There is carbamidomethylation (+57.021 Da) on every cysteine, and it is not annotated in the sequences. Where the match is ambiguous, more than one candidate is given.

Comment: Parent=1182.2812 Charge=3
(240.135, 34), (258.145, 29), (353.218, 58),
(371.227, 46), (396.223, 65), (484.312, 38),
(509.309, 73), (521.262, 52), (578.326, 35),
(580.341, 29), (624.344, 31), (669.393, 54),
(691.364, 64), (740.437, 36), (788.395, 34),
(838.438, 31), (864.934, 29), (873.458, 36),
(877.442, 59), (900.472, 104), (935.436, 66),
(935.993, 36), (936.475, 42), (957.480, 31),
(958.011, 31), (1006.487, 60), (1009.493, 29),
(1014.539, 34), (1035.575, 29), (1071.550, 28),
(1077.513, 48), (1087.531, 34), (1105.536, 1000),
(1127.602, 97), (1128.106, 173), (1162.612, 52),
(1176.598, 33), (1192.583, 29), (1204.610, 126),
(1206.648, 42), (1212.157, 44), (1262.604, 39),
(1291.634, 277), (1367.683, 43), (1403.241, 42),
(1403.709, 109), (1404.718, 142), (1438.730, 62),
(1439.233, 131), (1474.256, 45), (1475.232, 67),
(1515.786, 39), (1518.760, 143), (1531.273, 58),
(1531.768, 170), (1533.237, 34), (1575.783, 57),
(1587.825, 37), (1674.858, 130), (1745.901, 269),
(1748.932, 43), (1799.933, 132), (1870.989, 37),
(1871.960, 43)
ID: AVSLLNAAAGN(-17.03)GIAHTMVAPALNLSVPMWGLSGTEK (70%)
Interpreted peaks: y10 at 1105.536; y12 at 1291.634; b19 at 1745.901; b24²⁺ isotope at 1128.106; y31²⁺ isotope at 1531.768; y14 at 1518.760; y13 at 1404.718; y17 at 1799.933; y29²⁺ isotope at 1439.233; b18 at 1674.858; y11 at 1204.610; y17²⁺ at 900.472; b24²⁺ at 1127.602; int(PALNL) at 509.309; int(PALN) at 396.223; y7 at 691.364; y29²⁺ at 1438.730; y8 at 877.442; b4-H2O at 353.218; y31²⁺ at 1531.273; b17 at 1575.783; b7 at 669.393; y5 at 521.262; b25-NH3²⁺ at 1162.612; b4 at 371.227; y30²⁺ at 1474.256; b26-NH3²⁺ at 1212.157; y27²⁺ at 1367.683; b14 at 1206.648; b5 at 484.312; y18 at 1870.989; y32²⁺ at 1587.825; y18²⁺ at 935.993; b19²⁺ at 873.458; b8 at 740.437; b17²⁺ at 788.395; b3-H2O at 240.135; y10-H2O at 1087.531; precursor-NH3³⁺ at 1176.598; b21²⁺ at 957.480; b3 at 258.145; b6-H2O at 580.341; b19-NH3²⁺ at 864.934

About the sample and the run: Derived from Ferrimicrobium acidiphilum DSM 19497. The sample: strain: DSM 19497; material: cells. The peptides result from digestion with trypsin. Fragmentation was carried out by HCD, with Orbitrap Fusion as the instrument.